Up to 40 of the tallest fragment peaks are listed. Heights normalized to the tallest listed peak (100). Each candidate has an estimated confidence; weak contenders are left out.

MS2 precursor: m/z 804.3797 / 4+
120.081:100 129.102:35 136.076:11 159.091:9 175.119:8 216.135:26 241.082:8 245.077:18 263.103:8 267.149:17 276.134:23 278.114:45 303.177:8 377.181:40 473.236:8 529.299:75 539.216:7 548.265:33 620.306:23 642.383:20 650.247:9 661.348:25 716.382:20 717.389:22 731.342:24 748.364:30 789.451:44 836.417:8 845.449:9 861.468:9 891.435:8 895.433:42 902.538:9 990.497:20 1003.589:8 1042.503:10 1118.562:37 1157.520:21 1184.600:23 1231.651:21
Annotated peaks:
| m/z | ion |
|---|---|
| 529.299 | y5 |
| 642.383 | y6 |
| 789.451 | y7 |
| 902.538 | y8 |
| 1003.589 | y9 |
| 216.135 | b2 |
| 473.236 | b4 |
| 620.306 | b5 |
| 748.364 | b6 |
| 895.433 | b7 |
| 1042.503 | b8 |
| 1157.520 | b9 |
| 129.102 | y1-18 |
| 891.435 | y16-18^2 |
| 731.342 | b6-17 |
| 245.077 | int DE |
| 263.103 | int FD |
| 276.134 | int FQ |
| 539.216 | int FFDE |
| 120.081 | imm(F) |
Matches:
#1 SKQEFQFFDEEEETGENHTIFIGPVEK (confidence 90%)
Modified residues: none
Monoisotopic mass: 3213.4779 Da
Precursor mass error: +3.7 ppm
Share of listed intensity explained: 59%
From protein: Sentrin-specific protease 6 (SENP6, Q9GZR1)
Protein positions: 627-653
Observed mass: 3213.490 Da
Order not shown by the fragments: S1-K2, Q3-E4, E10-H18, G23-K27

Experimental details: Sampled organism(s): Homo sapiens. Cleaved with trypsin. The data were collected using HCD fragmentation.